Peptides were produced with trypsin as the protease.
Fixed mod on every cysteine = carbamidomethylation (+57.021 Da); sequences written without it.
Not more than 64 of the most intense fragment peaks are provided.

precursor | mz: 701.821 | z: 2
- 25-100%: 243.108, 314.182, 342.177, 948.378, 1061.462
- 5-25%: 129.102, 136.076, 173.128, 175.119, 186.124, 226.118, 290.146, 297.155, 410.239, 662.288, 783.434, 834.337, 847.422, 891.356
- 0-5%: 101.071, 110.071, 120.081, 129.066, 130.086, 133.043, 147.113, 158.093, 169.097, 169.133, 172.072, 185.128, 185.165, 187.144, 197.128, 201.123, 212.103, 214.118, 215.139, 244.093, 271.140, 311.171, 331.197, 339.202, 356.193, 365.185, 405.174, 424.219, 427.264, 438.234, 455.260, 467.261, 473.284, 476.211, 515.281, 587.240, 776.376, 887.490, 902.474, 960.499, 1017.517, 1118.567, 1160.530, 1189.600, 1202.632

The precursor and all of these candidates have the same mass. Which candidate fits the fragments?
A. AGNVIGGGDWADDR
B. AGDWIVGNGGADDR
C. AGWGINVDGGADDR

Option A.

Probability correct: 99%
Peak identities:
a(2) 101.07
b(2) 129.07
y(1)-NH3 158.09
int. GN 172.07
y(1) 175.12
int. NV-CO 186.12
int. NV 214.12
b(3) 243.11
int. GNV 271.14
y(2) 290.15
a(4) 314.18
b(4) 342.18
y(3) 405.17
a(5) 427.26
b(5)-NH3 438.23
b(5) 455.26
y(4) 476.21
y(5) 662.29
y(7) 834.34
y(8) 891.36
y(9) 948.38
y(10) 1061.46
y(11) 1160.53